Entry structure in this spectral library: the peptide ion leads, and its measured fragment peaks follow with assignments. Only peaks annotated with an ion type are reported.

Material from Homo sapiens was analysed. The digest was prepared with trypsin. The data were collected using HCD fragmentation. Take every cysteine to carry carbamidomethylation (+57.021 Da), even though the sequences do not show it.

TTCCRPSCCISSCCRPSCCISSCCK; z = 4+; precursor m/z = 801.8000
<pre>
mz=133.043 int=100 (imm(C(cam)));
mz=130.087 int=86 (y1-NH3);
mz=954.851 int=50 (y15^2+);
mz=175.107 int=48 (a2);
mz=307.144 int=39 (y2);
mz=129.103 int=38 (y1-H2O);
mz=641.238 int=33 (y5);
mz=203.103 int=29 (b2);
mz=1001.368 int=24 (y23^3+);
mz=467.175 int=21 (y3);
mz=321.070 int=19 (int(CC));
mz=911.340 int=17 (y14^2+);
mz=554.208 int=17 (y4);
mz=679.268 int=16 (b5);
mz=147.113 int=15 (y1);
mz=778.804 int=14 (y12-H2O^2+);
mz=185.092 int=13 (b2-H2O);
mz=1258.463 int=12 (y10);
mz=1240.465 int=11 (y10-H2O);
mz=948.021 int=10 (y22^3+);
mz=289.133 int=9 (y2-H2O);
mz=112.087 int=9 (imm(R-NH3));
mz=345.124 int=9 (b3-H2O);
mz=661.253 int=9 (b5-H2O);
mz=1183.412 int=8 (b9);
mz=1011.387 int=8 (y16^2+);
mz=1263.463 int=8 (y20^2+);
mz=754.325 int=7 (y6)
</pre>
Certainty: 99%

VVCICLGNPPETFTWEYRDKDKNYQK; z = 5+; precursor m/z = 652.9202
<pre>
mz=782.383 int=100 (y18^3+);
mz=171.150 int=53 (a2);
mz=750.031 int=45 (y17^3+);
mz=1125.044 int=34 (y17^2+ M+1);
mz=101.072 int=22 (imm(Q));
mz=120.082 int=21 (imm(F));
mz=1124.545 int=20 (y17^2+);
mz=359.176 int=20 (b3);
mz=133.044 int=20 (imm(C(cam)));
mz=199.145 int=19 (b2);
mz=632.293 int=17 (b5);
mz=1011.497 int=16 (y15^2+);
mz=1076.520 int=15 (y16^2+ M+1);
mz=434.154 int=12 (int(CIC));
mz=960.973 int=10 (y14^2+);
mz=1076.016 int=9 (y16^2+);
mz=1067.508 int=9 (y16-NH3^2+);
mz=159.093 int=9 (imm(W));
mz=679.850 int=9 (y10^2+ M+1);
mz=887.436 int=9 (y13^2+);
mz=680.372 int=8 (y5);
mz=1173.067 int=8 (y18^2+);
mz=837.417 int=8 (y12^2+ M+1);
mz=472.264 int=8 (b4);
mz=679.346 int=8 (y10^2+);
mz=916.442 int=7 (b8);
mz=129.103 int=7 (y1-H2O);
mz=445.188 int=7 (int(CLGN));
mz=136.077 int=7 (imm(Y));
mz=802.401 int=7 (b7);
mz=836.911 int=7 (y12^2+);
mz=878.436 int=6 (y13-H2O^2+)
</pre>
Certainty: 99%

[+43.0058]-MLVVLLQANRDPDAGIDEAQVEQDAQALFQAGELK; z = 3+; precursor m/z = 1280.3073
<pre>
mz=387.205 int=100 (b3);
mz=260.142 int=66 (a2);
mz=1296.706 int=65 (b11);
mz=792.426 int=64 (y7);
mz=1547.770 int=59 (y14);
mz=288.137 int=56 (b2);
mz=976.543 int=55 (y9);
mz=486.273 int=54 (b4);
mz=446.259 int=42 (y4);
mz=1175.637 int=42 (y11);
mz=599.355 int=41 (b5);
mz=517.297 int=39 (y5);
mz=905.507 int=39 (y8);
mz=712.443 int=38 (b6);
mz=1290.669 int=37 (y12);
mz=645.354 int=35 (y6);
mz=1181.686 int=29 (b10);
mz=1104.599 int=23 (y10);
mz=1646.839 int=23 (y15);
mz=1401.700 int=20 (y13-NH3);
mz=1579.814 int=17 (b14);
mz=1459.185 int=17 (b27-NH3^2+);
mz=147.058 int=16 (a1)
</pre>
Certainty: 99%